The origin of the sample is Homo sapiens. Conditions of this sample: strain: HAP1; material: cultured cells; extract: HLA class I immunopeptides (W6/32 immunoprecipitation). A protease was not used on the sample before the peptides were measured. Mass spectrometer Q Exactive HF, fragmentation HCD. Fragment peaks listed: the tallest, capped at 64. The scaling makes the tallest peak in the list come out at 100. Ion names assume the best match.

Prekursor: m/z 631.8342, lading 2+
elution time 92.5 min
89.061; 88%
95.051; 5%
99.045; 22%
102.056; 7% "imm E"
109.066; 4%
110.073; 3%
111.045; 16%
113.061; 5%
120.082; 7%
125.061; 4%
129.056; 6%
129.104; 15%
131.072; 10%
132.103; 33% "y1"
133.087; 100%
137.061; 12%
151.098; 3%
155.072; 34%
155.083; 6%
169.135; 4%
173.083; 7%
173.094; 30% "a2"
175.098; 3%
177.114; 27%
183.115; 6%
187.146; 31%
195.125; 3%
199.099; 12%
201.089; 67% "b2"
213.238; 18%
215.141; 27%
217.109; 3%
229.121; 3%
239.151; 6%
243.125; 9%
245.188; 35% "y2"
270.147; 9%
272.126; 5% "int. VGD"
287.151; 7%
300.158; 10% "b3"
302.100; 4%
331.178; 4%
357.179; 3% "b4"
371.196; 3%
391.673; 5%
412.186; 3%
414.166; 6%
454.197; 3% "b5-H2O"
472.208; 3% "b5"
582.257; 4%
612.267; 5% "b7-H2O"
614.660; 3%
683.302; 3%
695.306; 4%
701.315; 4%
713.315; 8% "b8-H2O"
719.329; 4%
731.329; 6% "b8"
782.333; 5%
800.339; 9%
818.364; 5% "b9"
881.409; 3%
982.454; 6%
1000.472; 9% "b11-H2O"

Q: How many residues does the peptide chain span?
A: 13 residues.

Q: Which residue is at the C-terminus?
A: Leucine or isoleucine (L/I)

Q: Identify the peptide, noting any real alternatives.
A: AEVGDGTTSVTLL - 0.99

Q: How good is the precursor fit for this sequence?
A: Error in ppm: +10.8 (calculated m/z 631.8274).